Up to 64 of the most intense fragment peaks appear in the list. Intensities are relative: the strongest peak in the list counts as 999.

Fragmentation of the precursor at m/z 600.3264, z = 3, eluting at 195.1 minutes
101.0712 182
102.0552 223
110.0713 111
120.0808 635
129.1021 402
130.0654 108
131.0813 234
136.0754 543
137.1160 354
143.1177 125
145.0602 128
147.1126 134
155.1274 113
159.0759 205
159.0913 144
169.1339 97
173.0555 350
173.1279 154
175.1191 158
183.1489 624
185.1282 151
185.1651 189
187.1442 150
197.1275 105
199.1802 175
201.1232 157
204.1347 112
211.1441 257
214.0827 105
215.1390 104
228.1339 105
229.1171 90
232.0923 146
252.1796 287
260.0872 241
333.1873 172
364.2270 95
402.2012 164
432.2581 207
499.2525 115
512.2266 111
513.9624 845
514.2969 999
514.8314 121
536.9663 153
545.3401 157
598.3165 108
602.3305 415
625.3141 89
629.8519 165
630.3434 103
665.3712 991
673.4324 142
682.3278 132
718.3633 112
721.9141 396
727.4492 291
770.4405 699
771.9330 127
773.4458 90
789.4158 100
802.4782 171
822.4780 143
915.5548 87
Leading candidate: DGSPIADDLLEKLVASR 99%
Modified residues: none
Elemental formula: C77H131N21O28
Precursor mass error: +5.6 ppm
Backbone bonds with an ion: 13 of 16
Organism: Homo sapiens
Ion assignments:
102.0552 → imm E
145.0602 → a2
173.0555 → b2
175.1191 → y1
232.0923 → a3
260.0872 → b3
333.1873 → y3
432.2581 → y4
513.9624 → y14^3
514.2969 → y14^3+i
514.8314 → y9^2
545.3401 → y5
625.3141 → int. PIADDL
629.8519 → y11^2
665.3712 → y12^2
673.4324 → y6
721.9141 → y13^2
770.4405 → y14^2
802.4782 → y7
915.5548 → y8

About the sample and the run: Biological source: Homo sapiens. Recorded for this sample: material: prostate tissue (FFPE radical prostatectomy); extract: whole cell protein extract, SAX fractionated; method: Super-SILAC spike-in reference, Q Exactive. The protein sample was treated with trypsin for digestion. Fragmentation = HCD.